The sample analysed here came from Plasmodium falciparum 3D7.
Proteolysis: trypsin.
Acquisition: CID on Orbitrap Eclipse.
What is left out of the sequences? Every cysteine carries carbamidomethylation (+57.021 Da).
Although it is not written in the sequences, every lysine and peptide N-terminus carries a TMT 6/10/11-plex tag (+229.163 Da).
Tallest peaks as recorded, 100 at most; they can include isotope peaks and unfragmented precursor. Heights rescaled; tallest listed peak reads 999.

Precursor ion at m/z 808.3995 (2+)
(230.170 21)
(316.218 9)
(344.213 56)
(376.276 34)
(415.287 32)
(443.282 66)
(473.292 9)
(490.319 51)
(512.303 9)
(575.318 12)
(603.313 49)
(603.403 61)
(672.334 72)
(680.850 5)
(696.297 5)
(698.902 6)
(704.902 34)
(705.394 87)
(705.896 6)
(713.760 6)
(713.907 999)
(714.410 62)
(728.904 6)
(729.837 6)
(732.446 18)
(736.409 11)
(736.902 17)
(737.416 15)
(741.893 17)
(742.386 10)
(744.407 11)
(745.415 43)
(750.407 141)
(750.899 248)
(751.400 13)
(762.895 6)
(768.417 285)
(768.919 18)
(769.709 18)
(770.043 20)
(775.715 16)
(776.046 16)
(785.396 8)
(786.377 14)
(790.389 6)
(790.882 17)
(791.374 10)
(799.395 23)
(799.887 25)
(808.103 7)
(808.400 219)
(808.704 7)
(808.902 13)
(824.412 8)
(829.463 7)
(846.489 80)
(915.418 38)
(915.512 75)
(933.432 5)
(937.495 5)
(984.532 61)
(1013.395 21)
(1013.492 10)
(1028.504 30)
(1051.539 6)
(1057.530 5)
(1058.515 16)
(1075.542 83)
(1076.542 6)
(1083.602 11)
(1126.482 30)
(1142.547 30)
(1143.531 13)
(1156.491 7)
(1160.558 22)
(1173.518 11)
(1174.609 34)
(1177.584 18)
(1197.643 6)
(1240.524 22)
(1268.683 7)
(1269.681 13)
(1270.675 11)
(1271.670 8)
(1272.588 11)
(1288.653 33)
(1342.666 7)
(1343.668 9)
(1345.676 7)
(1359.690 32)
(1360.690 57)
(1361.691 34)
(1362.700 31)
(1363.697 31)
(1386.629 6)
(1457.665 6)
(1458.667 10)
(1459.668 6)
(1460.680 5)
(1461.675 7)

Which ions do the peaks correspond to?
y1 +K	376.276
y2 +N	490.319
y3 +I	603.403
y4 +E	732.446
y5 +N	846.489
y6 +S[Phospho]	1013.492
y7 +C	1173.518
y8 +V	1272.588
b1 +N	344.213
b2 +V	443.282
b3 +C	603.313
b6 +S[Phospho]NE	1013.395
b7 +I	1126.482
b8 +N	1240.524
y2-NH3	473.292
y5-NH3	829.463
y6-H3PO4	915.512
y7-H3PO4	1075.542
y7-NH3	1156.491
y8-H3PO4	1174.609
b4-H3PO4	672.334
b5-H3PO4	786.377
b6-H3PO4	915.418
b7-H3PO4	1028.504
b8-H3PO4	1142.547
a1	316.218
a2	415.287
a3	575.318
p-H2O²⁺	799.395
p-NH3²⁺	799.887
p²⁺	808.400
cleaved tag	230.170
p²⁺ 13C	808.902
y7-H3PO4 13C	1076.542

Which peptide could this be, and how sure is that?
NVCS[Phospho]NEINK, 99%

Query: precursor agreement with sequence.
We calculate m/z 808.3994, so the error is +0.1 ppm.

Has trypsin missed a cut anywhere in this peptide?
No site was missed.

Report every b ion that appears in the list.
b1, b2, b3, b6, b7 and b8.

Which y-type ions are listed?
y1, y2, y3, y4, y5, y6, y7 and y8.